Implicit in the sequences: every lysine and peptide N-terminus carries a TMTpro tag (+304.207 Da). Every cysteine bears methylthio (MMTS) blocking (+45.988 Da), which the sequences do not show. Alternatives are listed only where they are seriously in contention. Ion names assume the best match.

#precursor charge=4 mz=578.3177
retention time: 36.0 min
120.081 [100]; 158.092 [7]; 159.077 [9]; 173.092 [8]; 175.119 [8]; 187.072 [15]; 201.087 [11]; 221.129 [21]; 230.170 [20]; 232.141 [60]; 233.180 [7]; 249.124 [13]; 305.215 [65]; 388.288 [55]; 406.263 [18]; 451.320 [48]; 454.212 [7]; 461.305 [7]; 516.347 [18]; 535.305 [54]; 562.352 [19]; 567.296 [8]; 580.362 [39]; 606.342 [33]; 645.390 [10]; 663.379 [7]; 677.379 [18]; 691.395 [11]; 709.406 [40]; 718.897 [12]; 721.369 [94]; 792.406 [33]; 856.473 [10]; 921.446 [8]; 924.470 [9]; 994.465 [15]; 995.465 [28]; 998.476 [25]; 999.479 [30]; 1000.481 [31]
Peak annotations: {"y1 +K": 451.320, "y2 +E": 580.362, "y3 +E": 709.406, "y4 +F": 856.473, "b1 +T": 406.263, "b2 +E": 535.305, "b3 +A": 606.342, "b4 +D": 721.369, "b5 +A": 792.406, "b6 +E": 921.446, "b7^2 +K": 677.379, "y2-H2O": 562.352, "y3-H2O": 691.395, "b8-H2O^2": 718.897, "AD-CO internal": 159.077, "EA-CO internal": 173.092, "AD internal": 187.072, "EA internal": 201.087, "TF-CO internal": 221.129, "TF internal": 249.124, "imm. F": 120.081, "whole tag": 305.215}
Shortlist:
- TEADAEKTFEEK (confident)
Theoretical neutral mass: 2309.2572 Da; Mass error: -6.7 ppm; Matched intensity: 66%; Cleavages seen: 11 of 11; Source protein: Nucleolin (NCL, P19338); Protein positions: 438-449; Protein's organism: Homo sapiens; Order not fixed by the main ion series: none

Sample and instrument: The material is from Homo sapiens. Proteins were cut into peptides with trypsin. The instrument was Orbitrap Exploris 480, and the fragmentation method was HCD.